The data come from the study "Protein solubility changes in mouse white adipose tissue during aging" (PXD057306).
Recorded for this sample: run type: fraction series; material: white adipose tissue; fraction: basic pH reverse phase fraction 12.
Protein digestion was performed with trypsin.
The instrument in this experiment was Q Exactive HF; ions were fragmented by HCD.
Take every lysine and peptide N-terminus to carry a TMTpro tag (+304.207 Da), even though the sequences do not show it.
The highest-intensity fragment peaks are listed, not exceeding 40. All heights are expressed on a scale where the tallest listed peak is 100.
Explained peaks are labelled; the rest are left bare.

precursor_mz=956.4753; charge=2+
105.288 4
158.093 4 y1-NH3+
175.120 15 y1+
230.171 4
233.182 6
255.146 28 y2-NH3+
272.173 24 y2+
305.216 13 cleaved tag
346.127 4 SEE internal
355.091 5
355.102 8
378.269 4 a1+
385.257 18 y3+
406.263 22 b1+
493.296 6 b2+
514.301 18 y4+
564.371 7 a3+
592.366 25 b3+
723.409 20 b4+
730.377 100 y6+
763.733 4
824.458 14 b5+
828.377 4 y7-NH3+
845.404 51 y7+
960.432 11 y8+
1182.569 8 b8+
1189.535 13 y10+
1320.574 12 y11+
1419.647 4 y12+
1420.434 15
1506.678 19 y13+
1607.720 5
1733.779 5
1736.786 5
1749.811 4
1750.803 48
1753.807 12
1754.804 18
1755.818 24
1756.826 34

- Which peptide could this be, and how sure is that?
  TSVMTQDDSEELPR (almost certain)

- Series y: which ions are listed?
  y1, y2, y3, y4, y6, y7, y8, y10, y11, y12 and y13.

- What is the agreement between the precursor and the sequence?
  The error is +7.5 ppm relative to the theoretical m/z of 956.4681.